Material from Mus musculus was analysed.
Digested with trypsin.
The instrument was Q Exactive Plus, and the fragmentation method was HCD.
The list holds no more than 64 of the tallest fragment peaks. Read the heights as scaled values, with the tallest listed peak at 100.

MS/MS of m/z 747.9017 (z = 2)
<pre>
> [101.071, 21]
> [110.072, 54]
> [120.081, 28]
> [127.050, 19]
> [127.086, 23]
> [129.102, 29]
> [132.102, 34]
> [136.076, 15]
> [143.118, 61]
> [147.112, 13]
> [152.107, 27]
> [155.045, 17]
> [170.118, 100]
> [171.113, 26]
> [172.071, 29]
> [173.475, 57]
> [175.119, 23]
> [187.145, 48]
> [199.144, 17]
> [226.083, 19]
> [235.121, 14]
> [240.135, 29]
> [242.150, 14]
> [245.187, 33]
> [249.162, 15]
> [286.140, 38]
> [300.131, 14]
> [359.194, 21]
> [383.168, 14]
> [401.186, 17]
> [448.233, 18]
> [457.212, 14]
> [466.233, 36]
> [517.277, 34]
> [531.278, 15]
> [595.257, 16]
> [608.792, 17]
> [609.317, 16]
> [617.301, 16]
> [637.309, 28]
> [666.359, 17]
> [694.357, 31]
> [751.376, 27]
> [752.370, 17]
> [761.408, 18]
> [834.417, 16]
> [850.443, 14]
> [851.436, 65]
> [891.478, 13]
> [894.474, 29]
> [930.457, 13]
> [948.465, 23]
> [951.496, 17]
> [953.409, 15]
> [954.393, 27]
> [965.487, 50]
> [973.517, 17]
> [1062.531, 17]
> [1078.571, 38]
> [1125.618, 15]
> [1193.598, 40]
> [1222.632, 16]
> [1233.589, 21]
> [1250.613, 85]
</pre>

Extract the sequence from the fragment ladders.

The neutral mass calculated from the precursor m/z 747.9017 and charge 2+ is 1493.789 Da.

From a start of one proton (1.007), the b ions read from the N-terminal end:
b2 172.071: +171.064 = a gap that could be G + N
b3 300.131: +128.060 = Q
b4 401.186: +101.055 = T
b6 637.309: +236.123 = a gap that could be H + V
b(n) 851.436: +214.127 = a gap that could be L/I + T
b(n) 965.487: +114.051 = N
b(n) 1078.571: +113.084 = L/I
b(n) 1193.598: +115.027 = D
b(n) 1250.613: +57.015 = G
What is left from the last b ion to MH+ less water: 226.17 = a gap consistent with L/I + L/I

Combined: (171.064 Da)QT(236.123 Da)(214.127 Da)NLDG(226.17 Da). These steps give only the mass of each gap. Leu and Ile weigh the same, so both are written L.

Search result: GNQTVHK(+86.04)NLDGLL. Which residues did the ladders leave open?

171.064: GN, 171.064 by calculation
236.123: VH, 236.127 by calculation
214.127: K(+86.04), 214.132 by calculation
226.17: LL, 226.168 by calculation
Calculated mass 1493.784 Da; observed 1493.789 Da.

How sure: good, 90%
Identified fragments: 101.071 Q immonium | 110.072 H immonium | 132.102 y1 | 155.045 b2-NH3 | 172.071 b2 | 245.187 y2 | 286.140 internal LDG | 300.131 b3 | 383.168 b4-H2O | 401.186 b4 | 531.278 b9-NH3²⁺ | 609.317 a6 | 617.301 b11-NH3²⁺ | 637.309 b6 | 834.417 b7-NH3 | 851.436 b7 | 948.465 b8-NH3 | 965.487 b8 | 1078.571 b9 | 1193.598 b10 | 1233.589 b11-NH3 | 1250.613 b11